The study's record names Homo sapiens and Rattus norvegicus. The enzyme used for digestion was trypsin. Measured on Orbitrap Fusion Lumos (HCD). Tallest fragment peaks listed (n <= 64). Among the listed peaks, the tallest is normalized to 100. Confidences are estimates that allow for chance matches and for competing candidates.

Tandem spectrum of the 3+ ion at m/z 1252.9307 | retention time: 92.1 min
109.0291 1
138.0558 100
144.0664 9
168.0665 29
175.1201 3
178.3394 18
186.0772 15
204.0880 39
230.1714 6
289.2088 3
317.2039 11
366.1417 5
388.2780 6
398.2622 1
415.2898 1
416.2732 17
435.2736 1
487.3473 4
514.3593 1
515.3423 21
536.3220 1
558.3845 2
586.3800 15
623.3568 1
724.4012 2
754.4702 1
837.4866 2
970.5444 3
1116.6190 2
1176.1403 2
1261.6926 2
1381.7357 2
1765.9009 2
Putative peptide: unknown
Observed mass: 3755.770 Da